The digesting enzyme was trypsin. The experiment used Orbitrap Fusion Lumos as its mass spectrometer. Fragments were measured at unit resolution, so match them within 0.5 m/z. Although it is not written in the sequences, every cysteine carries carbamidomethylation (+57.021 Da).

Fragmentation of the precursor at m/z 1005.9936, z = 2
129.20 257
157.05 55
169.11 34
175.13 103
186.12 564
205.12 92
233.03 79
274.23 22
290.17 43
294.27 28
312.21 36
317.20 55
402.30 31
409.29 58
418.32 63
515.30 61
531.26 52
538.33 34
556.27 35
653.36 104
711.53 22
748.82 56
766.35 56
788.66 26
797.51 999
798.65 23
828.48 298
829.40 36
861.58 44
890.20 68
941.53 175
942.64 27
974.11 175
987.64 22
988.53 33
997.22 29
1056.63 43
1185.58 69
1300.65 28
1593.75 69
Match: TMGKPPVDEDIPAEEQVR
Certainty: 0.90
Formula: C85H139N23O31S
Calculated mass: 2009.9728 Da
Precursor mass error: -0.1 ppm
Bonds covered: 13 of 17
Precursor neutral mass: 2009.973 Da
Peak identities: 157.05 -> y(1)-H2O | 175.13 -> y(1) | 205.12 -> a(2) | 233.03 -> b(2) | 274.23 -> y(2) | 290.17 -> b(3) | 402.30 -> y(3) | 418.32 -> b(4) | 515.30 -> b(5) | 531.26 -> y(4) | 711.53 -> b(7) | 748.82 -> y(13)++ | 797.51 -> y(14)++ | 828.48 -> y(7) | 829.40 -> y(7) iso1 | 861.58 -> y(15)++ | 890.20 -> y(16)++ | 941.53 -> y(8) | 942.64 -> y(8) iso1 | 997.22 -> precursor-H2O++ | 1056.63 -> y(9) | 1185.58 -> y(10) | 1300.65 -> y(11) | 1593.75 -> y(14)